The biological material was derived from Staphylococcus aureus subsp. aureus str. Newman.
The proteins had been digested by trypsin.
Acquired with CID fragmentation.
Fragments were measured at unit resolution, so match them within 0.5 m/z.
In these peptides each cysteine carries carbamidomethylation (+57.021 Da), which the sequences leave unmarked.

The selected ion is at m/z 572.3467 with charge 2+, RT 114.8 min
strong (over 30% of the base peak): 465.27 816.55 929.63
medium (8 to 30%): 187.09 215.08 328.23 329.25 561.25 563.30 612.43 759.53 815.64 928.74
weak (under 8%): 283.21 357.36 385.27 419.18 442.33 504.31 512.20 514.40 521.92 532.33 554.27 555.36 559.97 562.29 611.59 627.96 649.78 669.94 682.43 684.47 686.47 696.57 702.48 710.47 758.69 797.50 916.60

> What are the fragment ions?
329.25 = y3 +SSK(+8), 442.33 = y4 +L, 612.43 = y6 +GL, 759.53 = y7 +F, 816.55 = y8 +G, 929.63 = y9 +I, 465.27 = y9²⁺, 521.92 = y10²⁺ +L, 215.08 = b2 +TL, 328.23 = b3 +I, 385.27 = b4 +G, 532.33 = b5 +F, 702.48 = b7 +GL, 815.64 = b8 +L, 514.40 = b5-H2O, 684.47 = b7-H2O, 797.50 = b8-H2O, 187.09 = a2, 357.36 = a4, 563.30 = prec-H2O²⁺

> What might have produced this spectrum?
#1 TLIGFGLLSSK(+8) (prob. 99%)

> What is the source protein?
Clumping factor A (clfA, Q53653), residues 25 to 35.

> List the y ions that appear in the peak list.
y3, y4, y6, y7, y8, y9 and y10.

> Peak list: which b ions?
b2, b3, b4, b5, b7 and b8.